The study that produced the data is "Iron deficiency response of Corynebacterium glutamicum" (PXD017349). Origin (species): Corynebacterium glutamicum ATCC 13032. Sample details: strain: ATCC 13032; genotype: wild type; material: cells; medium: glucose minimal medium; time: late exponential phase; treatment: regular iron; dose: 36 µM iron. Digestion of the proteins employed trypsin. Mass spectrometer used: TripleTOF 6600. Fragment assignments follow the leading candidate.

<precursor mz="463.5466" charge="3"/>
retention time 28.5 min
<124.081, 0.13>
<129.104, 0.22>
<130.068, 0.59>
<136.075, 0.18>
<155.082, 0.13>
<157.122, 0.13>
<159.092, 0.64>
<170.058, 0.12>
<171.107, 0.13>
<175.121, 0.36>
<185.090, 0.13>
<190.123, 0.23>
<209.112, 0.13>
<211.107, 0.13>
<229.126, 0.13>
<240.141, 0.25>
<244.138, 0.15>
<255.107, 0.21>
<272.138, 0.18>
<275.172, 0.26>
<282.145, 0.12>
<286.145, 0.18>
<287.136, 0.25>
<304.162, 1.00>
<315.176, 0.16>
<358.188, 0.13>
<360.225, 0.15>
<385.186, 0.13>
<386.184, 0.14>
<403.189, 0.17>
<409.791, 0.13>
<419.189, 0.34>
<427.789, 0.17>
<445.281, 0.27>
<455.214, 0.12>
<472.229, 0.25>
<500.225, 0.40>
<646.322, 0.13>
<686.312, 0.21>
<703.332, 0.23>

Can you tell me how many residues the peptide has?
The peptide is 11 residues long.

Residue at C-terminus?
That is arginine (R).

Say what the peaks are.
175.121 [y1 +R], 304.162 [y2 +E], 419.189 [y3 +D], 646.322 [y5 +NL], 703.332 [y6 +G], 272.138 [b2 +DR], 386.184 [b3 +N], 500.225 [b4 +N], 686.312 [b5 +W], 287.136 [y2-NH3], 255.107 [b2-NH3], 244.138 [a2], 358.188 [a3], 472.229 [a4], 159.092 [W immonium]

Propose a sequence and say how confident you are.
DRNNWGNLDER
Confidence: confident, 99%